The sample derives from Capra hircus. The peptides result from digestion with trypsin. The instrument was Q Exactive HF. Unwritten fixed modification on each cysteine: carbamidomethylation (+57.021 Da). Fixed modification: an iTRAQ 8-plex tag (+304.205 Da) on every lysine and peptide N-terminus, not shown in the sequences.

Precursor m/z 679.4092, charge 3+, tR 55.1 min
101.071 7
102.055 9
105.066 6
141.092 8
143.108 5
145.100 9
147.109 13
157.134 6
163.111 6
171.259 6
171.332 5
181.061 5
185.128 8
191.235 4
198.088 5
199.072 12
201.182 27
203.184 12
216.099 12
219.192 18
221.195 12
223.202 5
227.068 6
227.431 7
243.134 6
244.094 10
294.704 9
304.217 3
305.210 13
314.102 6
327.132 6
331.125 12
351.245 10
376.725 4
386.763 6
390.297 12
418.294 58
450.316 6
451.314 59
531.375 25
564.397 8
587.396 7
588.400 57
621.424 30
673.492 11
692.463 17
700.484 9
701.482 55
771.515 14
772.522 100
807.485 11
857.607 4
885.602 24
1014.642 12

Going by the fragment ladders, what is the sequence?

Given a precursor m/z of 679.4092 and a charge of 3+, the neutral mass equals 2035.206 Da.

y ions in order from the C-terminus, measured from water plus a proton (19.018):
y1 451.314: +432.296 = K(+304.21)
y2 564.397: +113.083 = L/I
y3 621.424: +57.027 = G
y4 692.463: +71.039 = A
y5 807.485: +115.022 = D
Subtract the last y ion from the whole peptide (MH+): 1228.73 = a gap, not read here

b series, N-terminal end first, starting from the mass of a proton (1.007):
b1 418.294: +417.287 = L/I with the terminal +304.21
b2 531.375: +113.081 = L/I
b3 588.400: +57.025 = G
b4 701.482: +113.082 = L/I
b5 772.522: +71.040 = A
b6 885.602: +113.080 = L/I
b7 1014.642: +129.040 = E

Given the precursor mass, the b ion at 1014.642 and the y ion at 807.485 break bonds that are 215.09 apart: a mass that would fit N + T, or Q + S

These singly charged ions give only part of the sequence: LLGLALE(215.09 Da)DAGLK. Each L may be isoleucine.

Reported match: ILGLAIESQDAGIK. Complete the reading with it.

Gap 215.09 -> SQ (215.091)
Total: 2035.214 Da calculated, 2035.206 Da from the precursor.

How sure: 99%
Peaks accounted for: 772.52 = b(5)+ | 451.31 = y(1)+ | 418.29 = b(1)+ | 588.40 = b(3)+ | 701.48 = b(4)+ | 621.42 = y(3)+ | 531.38 = b(2)+ | 885.60 = b(6)+ | 692.46 = y(4)+ | 305.21 = intact tag | 331.13 = int. SQD | 390.30 = a(1)+ | 1014.64 = b(7)+ | 807.49 = y(5)+ | 673.49 = a(4)+ | 244.09 = int. QD | 102.06 = immonium E | 564.40 = y(2)+ | 185.13 = int. LA | 101.07 = immonium Q | 157.13 = int. LA-CO | 243.13 = int. IE | 857.61 = a(6)+